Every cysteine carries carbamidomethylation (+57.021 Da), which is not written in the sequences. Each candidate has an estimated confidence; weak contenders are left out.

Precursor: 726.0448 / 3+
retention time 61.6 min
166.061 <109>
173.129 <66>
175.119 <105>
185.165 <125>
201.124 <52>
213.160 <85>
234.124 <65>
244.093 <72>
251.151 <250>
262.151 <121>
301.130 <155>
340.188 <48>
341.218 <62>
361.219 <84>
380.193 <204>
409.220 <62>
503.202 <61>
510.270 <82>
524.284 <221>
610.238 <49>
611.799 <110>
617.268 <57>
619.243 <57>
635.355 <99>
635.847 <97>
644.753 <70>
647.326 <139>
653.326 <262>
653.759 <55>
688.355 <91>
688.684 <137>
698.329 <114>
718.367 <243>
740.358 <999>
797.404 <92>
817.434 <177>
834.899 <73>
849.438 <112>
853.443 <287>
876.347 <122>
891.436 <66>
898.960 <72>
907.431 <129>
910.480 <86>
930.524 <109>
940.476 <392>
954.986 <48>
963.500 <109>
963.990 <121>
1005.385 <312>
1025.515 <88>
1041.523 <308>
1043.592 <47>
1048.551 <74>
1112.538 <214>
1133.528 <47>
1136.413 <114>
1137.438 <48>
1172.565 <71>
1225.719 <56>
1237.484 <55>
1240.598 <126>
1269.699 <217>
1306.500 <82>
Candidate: IHEVGQNEPELLVAHAYTR
Estimated probability: 99%
Modifications: none | Chemical formula: C96H150N28O30 | Cleavages seen: 12 of 18 | Source protein: heme oxygenase (biliverdin-producing) (HMOX2, F1MTY9) | Protein's organism: Bos taurus | Residues the ladder does not order: G5-E8, P9-E10, A16-T18
Assignments: 175.119: y1 | 251.151: b2 | 340.188: internal PEL | 380.193: b3 | 409.220: y7^2 | 510.270: y4 | 635.355: y11^2 | 647.326: y5 | 688.355: y18^3 | 688.684: y18^3 iso1 | 718.367: y6 | 817.434: y7 | 849.438: y15^2 | 898.960: y16^2 | 907.431: b8 | 930.524: y8 | 954.986: y17-NH3^2 | 963.500: y17^2 | 1043.592: y9 | 1133.528: b10 | 1269.699: y11
Looks chimeric with: VLQSDLVM(+15.99)NVYR [z=2] - 213.160: b2 | 341.218: b3 | 698.329: y5 | 797.404: y6 | 910.480: y7 | 1025.515: y8 | 1112.538: y9 | 1240.598: y10

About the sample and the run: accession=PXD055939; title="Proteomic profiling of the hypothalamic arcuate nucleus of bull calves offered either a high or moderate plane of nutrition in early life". Sample: Bos taurus. The sample: material: hypothalamic arcuate nucleus. Digestion of the proteins employed trypsin. The fragmentation method was HCD, and the measurements were made on Q Exactive HF.